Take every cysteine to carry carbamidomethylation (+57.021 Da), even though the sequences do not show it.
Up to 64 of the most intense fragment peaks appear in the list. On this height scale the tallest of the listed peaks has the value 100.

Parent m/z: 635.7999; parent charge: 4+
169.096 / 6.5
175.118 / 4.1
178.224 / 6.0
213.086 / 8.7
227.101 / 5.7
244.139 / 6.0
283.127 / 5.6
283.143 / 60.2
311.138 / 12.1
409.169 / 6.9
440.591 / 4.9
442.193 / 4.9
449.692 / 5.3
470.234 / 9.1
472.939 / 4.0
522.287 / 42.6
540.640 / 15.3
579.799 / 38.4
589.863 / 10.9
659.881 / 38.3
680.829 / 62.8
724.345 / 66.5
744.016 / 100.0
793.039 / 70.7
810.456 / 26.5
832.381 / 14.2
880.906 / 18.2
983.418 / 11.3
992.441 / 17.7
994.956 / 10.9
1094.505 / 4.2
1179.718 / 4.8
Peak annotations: 175.118 = y(1) | 522.287 = y(9)^2+ | 579.799 = y(10)^2+ | 680.829 = y(12)^2+ | 724.345 = y(13)^2+ | 832.381 = y(15)^2+ | 880.906 = y(16)^2+ | 744.016 = y(20)^3+ | 793.039 = y(21)^3+ | 311.138 = b(2) | 992.441 = b(8) | 283.143 = a(2) | 213.086 = int(PD) | 227.101 = int(PE) | 244.139 = int(SR) | 470.234 = int(SRPE)
Best match: YFSRPEPDTSSDDSNAVNLNRR (confidence 90%)
Mass error: +0.7 ppm; Share of listed intensity explained: 76%; Bonds covered: 10 of 21; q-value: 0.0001; Protein match: Chromosomal replication initiator protein DnaA (dnaA, A0R7K1); Protein positions: 147-168

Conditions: Sample: Mycolicibacterium smegmatis. Recorded for this sample: material: cells; genotype: ApeB-FLAG; treatment: anhydrotetracycline induction; dose: 10 ng/mL anhydrotetracycline; time: stationary phase (24 h); medium: Middlebrook 7H9 with 0.2% glycerol and 0.05% Tween 80; extract: anti-FLAG immunoprecipitation eluate. The digestion used trypsin. Instrument: Orbitrap Fusion Lumos (fragmentation by HCD).